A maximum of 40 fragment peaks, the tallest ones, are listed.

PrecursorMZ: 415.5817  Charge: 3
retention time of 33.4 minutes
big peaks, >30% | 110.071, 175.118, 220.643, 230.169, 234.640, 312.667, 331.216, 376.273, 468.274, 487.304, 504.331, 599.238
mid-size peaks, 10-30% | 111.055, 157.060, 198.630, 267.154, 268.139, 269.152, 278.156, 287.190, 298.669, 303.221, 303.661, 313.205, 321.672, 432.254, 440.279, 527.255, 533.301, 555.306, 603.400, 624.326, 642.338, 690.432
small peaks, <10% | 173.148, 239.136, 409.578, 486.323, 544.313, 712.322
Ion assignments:
376.27 → y1
504.33 → y2
603.40 → y3
690.43 → y4
331.22 → b1
468.27 → b2
234.64 → b2^2
555.31 → b3
278.16 → b3^2
642.34 → b4
321.67 → b4^2
486.32 → y2-18
487.30 → y2-17
269.15 → b3-18^2
624.33 → b4-18
312.67 → b4-18^2
303.22 → a1
440.28 → a2
409.58 → p-18^3
110.07 → Imm-H
230.17 → intact tag
Call: [TMT6plex]-THSSVQK[TMT6plex] (99%)
PTMs: a TMT 6/10/11-plex tag on the N-terminus and a TMT 6/10/11-plex tag on K7 | Precursor error: -4.6 ppm | Bond coverage: 6 of 6

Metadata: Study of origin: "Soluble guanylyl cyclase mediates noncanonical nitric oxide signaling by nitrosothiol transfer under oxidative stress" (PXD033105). Organisms in this study: Mus musculus and Rattus norvegicus. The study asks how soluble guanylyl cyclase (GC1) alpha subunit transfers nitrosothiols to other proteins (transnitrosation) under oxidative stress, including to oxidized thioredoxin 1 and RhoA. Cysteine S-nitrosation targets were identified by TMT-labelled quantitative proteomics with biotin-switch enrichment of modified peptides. Digestion of the proteins employed trypsin. Measured on Q Exactive HF.